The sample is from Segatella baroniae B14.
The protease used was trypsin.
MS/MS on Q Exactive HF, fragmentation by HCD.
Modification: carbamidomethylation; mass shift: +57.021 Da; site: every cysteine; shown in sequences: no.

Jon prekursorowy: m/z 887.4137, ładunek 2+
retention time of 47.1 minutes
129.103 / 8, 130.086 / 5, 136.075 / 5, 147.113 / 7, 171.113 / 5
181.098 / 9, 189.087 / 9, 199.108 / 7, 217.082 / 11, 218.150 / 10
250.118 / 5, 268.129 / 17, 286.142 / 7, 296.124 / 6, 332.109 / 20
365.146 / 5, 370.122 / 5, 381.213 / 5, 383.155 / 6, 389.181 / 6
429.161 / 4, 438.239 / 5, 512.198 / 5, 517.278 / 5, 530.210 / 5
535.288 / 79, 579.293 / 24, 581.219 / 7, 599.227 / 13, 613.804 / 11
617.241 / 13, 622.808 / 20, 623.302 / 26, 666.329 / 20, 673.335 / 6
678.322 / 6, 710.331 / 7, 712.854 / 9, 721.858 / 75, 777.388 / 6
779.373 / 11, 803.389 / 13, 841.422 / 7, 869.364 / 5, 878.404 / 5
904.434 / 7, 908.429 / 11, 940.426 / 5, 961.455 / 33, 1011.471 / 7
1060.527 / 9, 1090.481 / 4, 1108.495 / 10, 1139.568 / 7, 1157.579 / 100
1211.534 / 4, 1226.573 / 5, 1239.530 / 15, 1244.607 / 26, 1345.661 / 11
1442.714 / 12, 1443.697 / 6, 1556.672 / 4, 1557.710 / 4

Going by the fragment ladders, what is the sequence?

The precursor, m/z 887.4137 with charge state 2+, has neutral mass 1772.813 Da.

y ions read from the C-terminal end; the starting point is water plus a proton (19.018):
y1 147.113: +128.095 = K
y2 218.150: +71.037 = A
y3 381.213: +163.063 = Y
y4 438.239: +57.026 = G
y5 535.288: +97.049 = P
y6 666.329: +131.041 = M
y7 803.389: +137.060 = H
y8 904.434: +101.045 = T
y9 961.455: +57.021 = G
y10 1060.527: +99.072 = V
y11 1157.579: +97.052 = P
y12 1244.607: +87.028 = S
y13 1345.661: +101.054 = T
y14 1442.714: +97.053 = P
Delta mass, final y ion to intact peptide (MH+): 331.11 = a gap, not read here

b series (read from the N-terminus; start 1.007, a proton):
b2 217.082: +216.075 = a gap, perhaps D + T, or E + S
b3 332.109: +115.027 = D
b4 429.161: +97.052 = P
b5 530.210: +101.049 = T
b6 617.241: +87.031 = S
b(n) 1108.495: +491.254 = a gap, not read here
b(n) 1239.530: +131.035 = M
b(n) 1556.672: +317.142 = a gap, not read here
From the final b ion to the whole peptide (MH+ minus water): 199.14 = a gap, perhaps A + K

That gives [216.075]DPTSPVGTHMPGYAK; these steps do not settle the rest.

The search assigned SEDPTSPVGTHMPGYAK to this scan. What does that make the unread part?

SE weighs 216.075, for the gap of 216.075.
The peptide's calculated mass is 1772.804 Da.

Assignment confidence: 0.90
Fragment assignments: 129.103 [y1-H2O] | 130.086 [y1-NH3] | 136.075 [immonium Y] | 147.113 [y1] | 171.113 [internal PT-CO] | 181.098 [internal PT-H2O] | 189.087 [a2] | 199.108 [internal PT] | 217.082 [b2] | 218.150 [y2] | 268.129 [internal PTS-H2O] | 286.142 [internal PTS] | 332.109 [b3] | 381.213 [y3] | 389.181 [internal PGYA] | 429.161 [b4] | 438.239 [y4] | 512.198 [b5-H2O] | 530.210 [b5] | 535.288 [y5] | 579.293 [y11++] | 599.227 [b6-H2O] | 613.804 [y12-H2O++] | 617.241 [b6] | 622.808 [y12++] | 666.329 [y6] | 673.335 [y13++] | 712.854 [y14-H2O++] | 721.858 [y14++] | 779.373 [y15++] | 803.389 [y7] | 878.404 [parent-H2O++] | 904.434 [y8] | 961.455 [y9] | 1060.527 [y10] | 1090.481 [b11-H2O] | 1108.495 [b11] | 1139.568 [y11-H2O] | 1157.579 [y11] | 1211.534 [a12] | 1239.530 [b12] | 1244.607 [y12] | 1345.661 [y13] | 1442.714 [y14] | 1556.672 [b15]